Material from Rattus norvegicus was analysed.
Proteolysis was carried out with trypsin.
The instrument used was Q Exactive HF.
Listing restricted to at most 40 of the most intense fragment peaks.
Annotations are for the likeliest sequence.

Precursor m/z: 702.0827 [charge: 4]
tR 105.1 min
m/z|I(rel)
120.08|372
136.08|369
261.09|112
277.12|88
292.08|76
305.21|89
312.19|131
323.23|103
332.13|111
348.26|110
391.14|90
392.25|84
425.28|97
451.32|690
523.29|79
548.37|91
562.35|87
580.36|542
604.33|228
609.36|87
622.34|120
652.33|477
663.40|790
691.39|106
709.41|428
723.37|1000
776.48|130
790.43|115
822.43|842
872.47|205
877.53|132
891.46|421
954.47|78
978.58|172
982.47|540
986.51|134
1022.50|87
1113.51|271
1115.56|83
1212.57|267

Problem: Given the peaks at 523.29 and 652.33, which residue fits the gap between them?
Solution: The difference is 129.04, which corresponds to glutamate (E), residue mass 129.04.

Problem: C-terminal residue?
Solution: Residue: lysine (K).

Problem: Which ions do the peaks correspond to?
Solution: 451.32 is y1 +K(+304.21); 580.36 is y2 +E; 709.41 is y3 +E; 872.47 is y4 +Y; 986.51 is y5 +N; 1115.56 is y6 +E; 392.25 is b1 +(+304.21)-S; 523.29 is b2 +M; 652.33 is b3 +E; 723.37 is b4 +A; 822.43 is b5 +V; 982.47 is b6 +C(+57.02); 1113.51 is b7 +M; 1212.57 is b8 +V; 562.35 is y2-18; 691.39 is y3-18; 954.47 is a6; 261.09 is int ME; 277.12 is int FE; 292.08 is int C(+57.02)M; 332.13 is int MEA; 391.14 is int VC(+57.02)M; 120.08 is imm(F); 136.08 is imm(Y); 305.21 is whole tag

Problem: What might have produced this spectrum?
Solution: (+304.21)-SMEAVC(+57.02)MVMEAFENYEEK(+304.21)
ID confidence: 99%
Alternatives: none

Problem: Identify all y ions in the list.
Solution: y1, y2, y3, y4, y5 and y6.

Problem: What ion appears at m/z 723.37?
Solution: Ion: b4. m/z: 723.37. Corresponds to the first 4 residues (SMEA), charge 1+.